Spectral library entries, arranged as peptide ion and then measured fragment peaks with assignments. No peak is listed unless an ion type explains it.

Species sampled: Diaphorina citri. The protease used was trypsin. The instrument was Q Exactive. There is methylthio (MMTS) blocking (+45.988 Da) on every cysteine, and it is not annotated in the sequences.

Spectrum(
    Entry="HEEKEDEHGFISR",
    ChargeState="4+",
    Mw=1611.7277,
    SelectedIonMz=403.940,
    mz=[120.081,158.093,175.119,239.113,245.125,249.098,262.151,267.109,357.225,358.696,375.235,378.142,396.155,522.305,579.322],
    intensity=[100,18,56,32,22,41,87,65,22,24,89,42,18,28,95],
    label=["imm F","y1-NH3","y1","a2","y2-NH3","b2-H2O","y2","b2","y3-H2O","y6++","y3","b3-H2O","b3","y4","y5"]
)
ID confidence: 0.99

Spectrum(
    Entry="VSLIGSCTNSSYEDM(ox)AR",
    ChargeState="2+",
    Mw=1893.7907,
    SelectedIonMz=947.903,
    mz=[175.119,187.107,201.123,282.181,300.191,329.192,393.192,637.261,800.328,887.356,910.388,974.393,1088.434,1125.481,1189.477,1274.477,1275.475,1361.503,1418.534,1425.496,1465.511,1482.527,1595.613],
    intensity=[9,17,12,100,26,10,14,10,12,15,11,18,15,9,16,9,10,15,47,16,11,66,10],
    label=["y1","b2","int. SL","b3-H2O","b3","y3-CH4SO","y3","y5","y6","y7","y8-CH4SO","y8","y9","y10-CH4SO","y10","y11-CH4SO","y11-CH4SO isotope","y12-CH4SO","y13-CH4SO","y12","y13-NH3","y13","y14"]
)
ID confidence: 0.99

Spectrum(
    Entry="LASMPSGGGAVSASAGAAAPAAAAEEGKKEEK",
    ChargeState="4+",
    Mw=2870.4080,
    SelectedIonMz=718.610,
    mz=[200.103,240.134,254.150,271.139,272.161,311.173,385.190,427.194,533.290,569.271,679.354,714.867,750.385,785.909,811.383,814.421,823.745,829.394,849.933,928.453,928.971,972.477,976.505,997.472,1047.531,1118.568,1189.593,1260.641,1357.701],
    intensity=[33,19,35,24,37,12,19,27,10,13,100,35,43,18,12,85,13,24,14,21,12,22,10,10,24,18,12,14,58],
    label=["int. AGA","int. AAP","b3-H2O","int. AGAA","b3","int. AAAP","b4-H2O","int. PSGGGA","y4","b6-H2O","y13++","y14++","y15++","y16++","b10-H2O","y17++","y28+++","b10","y18++","b11","y20++","y21++","y8","b12-H2O","y9","y10","y11","y12","y13"]
)
ID confidence: 0.99

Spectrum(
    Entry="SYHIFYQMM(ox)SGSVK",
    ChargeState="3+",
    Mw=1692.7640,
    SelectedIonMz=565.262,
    mz=[120.081,129.102,130.086,136.076,147.113,223.108,223.155,251.148,370.151,388.162,390.234,406.188,477.267,501.247,560.303,620.322,624.301,648.314,691.344,755.341,811.377],
    intensity=[61,24,11,100,29,15,12,17,29,84,15,11,59,37,30,15,46,41,28,16,19],
    label=["imm F","y1-H2O","y1-NH3","imm Y","y1","a2","int. HI-CO","int. HI","b3-H2O","b3","y4","b6++","y5","b4","y6-CH4SO","a5","y6","b5","y7-CH4SO","y7","b6"]
)
ID confidence: 0.95

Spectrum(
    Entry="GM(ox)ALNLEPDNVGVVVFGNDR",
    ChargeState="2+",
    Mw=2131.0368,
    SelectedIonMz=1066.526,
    mz=[175.119,205.064,276.101,325.187,461.209,486.202,599.282,608.279,707.349,806.413,962.504,1175.614,1176.620,1387.698,1388.699,1516.726],
    intensity=[20,13,30,25,13,17,12,22,14,14,20,11,11,85,100,19],
    label=["y1","b2","b3","b4-CH4SO","y4","b5-NH3","b6-NH3","y5","y6","y7","y9","y11","y11 isotope","y13","y13 isotope","y14"]
)
ID confidence: 0.99